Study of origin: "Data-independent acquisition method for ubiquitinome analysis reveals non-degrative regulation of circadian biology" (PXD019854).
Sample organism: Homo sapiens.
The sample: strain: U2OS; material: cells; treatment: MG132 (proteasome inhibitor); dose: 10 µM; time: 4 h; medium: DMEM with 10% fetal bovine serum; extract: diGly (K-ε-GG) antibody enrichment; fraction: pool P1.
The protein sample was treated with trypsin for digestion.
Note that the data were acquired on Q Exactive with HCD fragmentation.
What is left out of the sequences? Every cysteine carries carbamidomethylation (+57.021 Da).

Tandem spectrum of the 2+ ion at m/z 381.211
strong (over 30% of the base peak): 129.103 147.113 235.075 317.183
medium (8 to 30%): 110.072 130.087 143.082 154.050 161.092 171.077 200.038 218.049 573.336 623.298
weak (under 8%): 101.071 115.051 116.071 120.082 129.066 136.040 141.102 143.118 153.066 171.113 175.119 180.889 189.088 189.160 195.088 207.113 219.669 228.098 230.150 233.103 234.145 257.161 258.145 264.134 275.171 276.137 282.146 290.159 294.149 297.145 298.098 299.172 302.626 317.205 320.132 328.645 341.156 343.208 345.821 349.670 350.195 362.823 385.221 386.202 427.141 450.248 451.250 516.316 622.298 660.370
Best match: TSGLQQK
Confidence in the match: 99%
Other contenders: none in contention
Modified residues: none
Theoretical neutral mass: 760.4079 Da
Matched intensity: 32%
Bond coverage: 5 of 6
Organism: Homo sapiens
Neutral mass: 760.407 Da
Explained peaks: imm. Q (101.07) | y1-H2O (129.10) | y1-NH3 (130.09) | y1 (147.11) | a2 (161.09) | b2-H2O (171.08) | b2 (189.09) | b3-H2O (228.10) | y2-H2O (257.16) | y2-NH3 (258.15) | y2 (275.17) | GLQ internal (299.17) | y3-H2O (385.22) | y3-NH3 (386.20) | y4 (516.32) | y5 (573.34) | y6 (660.37)